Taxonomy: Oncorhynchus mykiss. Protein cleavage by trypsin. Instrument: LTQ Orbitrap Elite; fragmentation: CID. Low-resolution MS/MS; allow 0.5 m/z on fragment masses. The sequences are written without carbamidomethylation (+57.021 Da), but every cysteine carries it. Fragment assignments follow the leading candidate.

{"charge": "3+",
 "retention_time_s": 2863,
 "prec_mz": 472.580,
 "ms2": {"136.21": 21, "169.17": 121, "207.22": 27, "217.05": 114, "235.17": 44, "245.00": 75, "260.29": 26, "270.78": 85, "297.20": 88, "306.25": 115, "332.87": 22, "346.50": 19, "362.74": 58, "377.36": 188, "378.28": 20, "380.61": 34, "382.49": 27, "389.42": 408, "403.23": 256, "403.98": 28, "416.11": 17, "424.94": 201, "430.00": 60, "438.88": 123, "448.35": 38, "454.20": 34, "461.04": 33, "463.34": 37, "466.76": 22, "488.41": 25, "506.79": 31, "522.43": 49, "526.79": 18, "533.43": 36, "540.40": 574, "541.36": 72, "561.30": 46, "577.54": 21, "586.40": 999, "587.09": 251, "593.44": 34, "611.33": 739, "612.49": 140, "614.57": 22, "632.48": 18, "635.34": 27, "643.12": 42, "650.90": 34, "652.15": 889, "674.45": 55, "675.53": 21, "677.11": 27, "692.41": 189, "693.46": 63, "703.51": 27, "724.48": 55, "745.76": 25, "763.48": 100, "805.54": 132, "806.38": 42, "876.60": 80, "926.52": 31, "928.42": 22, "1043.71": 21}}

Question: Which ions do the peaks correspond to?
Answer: y3 at 377.36; y4 at 540.40; y4²⁺ at 270.78; y5 at 611.33; y5²⁺ at 306.25; y6 at 724.48; y6²⁺ at 362.74; y9 at 1043.71; y10²⁺ at 586.40; y11²⁺ at 652.15; b4 at 488.41; b6 at 692.41; b7 at 805.54; b7²⁺ at 403.23; b8 at 876.60; b8²⁺ at 438.88; y5-H2O at 593.44; y7-H2O at 763.48; b6-H2O at 674.45; immonium Y at 136.21; y3 13C at 378.28; y4 13C at 541.36; y5 13C at 612.49; b6-H2O 13C at 675.53; b6 13C at 693.46; b7 13C at 806.38

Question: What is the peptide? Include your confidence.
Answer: IMKDFGLAYTEK (99%)

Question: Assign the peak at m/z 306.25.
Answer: Peak m/z 306.25 -> y5²⁺: the last 5 residues (AYTEK), charge 2+.

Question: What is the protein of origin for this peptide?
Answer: Vitellogenin (vtg1, Q92093), residues 192 to 203 (shared; other genes: 43).

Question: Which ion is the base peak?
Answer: The peak at m/z 586.40 belongs to y10²⁺, i.e. the last 10 residues (KDFGLAYTEK), charge 2+.